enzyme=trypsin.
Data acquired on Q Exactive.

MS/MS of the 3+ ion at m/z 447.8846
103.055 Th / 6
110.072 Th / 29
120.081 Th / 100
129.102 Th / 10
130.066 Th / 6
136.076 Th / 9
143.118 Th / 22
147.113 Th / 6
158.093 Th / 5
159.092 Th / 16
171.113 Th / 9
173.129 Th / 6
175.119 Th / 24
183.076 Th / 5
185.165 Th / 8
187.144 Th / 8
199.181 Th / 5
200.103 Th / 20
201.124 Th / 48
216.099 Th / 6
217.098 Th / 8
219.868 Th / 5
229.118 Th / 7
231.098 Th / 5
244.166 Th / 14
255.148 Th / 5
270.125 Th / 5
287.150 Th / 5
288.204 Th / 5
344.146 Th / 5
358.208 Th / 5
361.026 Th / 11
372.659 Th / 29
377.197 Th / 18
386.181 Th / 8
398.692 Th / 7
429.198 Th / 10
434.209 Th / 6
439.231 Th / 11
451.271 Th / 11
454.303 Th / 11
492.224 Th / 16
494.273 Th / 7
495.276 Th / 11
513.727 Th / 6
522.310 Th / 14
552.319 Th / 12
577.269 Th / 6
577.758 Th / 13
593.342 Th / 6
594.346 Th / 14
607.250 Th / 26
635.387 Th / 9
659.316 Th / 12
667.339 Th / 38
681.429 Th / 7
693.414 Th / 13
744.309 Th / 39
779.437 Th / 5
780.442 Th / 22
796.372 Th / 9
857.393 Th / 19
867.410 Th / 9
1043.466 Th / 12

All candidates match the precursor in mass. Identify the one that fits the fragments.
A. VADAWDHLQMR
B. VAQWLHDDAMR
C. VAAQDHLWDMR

B.

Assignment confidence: 99%
Peak labels:
744.309,y6
110.072,imm(H)
372.659,y6^2+
607.250,y5
175.119,y1
143.118,a2
857.393,y7
377.197,y3
159.092,imm(W)
492.224,y4
577.758,y9-17^2+
1043.466,y8
429.198,y7^2+
171.113,b2
386.181,internal AQW
577.269,y9-18^2+
513.727,y8-17^2+
158.093,y1-17
Probably co-isolated: FNTLAHWDNPK (3+, m/z 448.22): y1 147.113, y2 244.166, y3 358.208, y5 659.316, y6 796.372, y7 867.410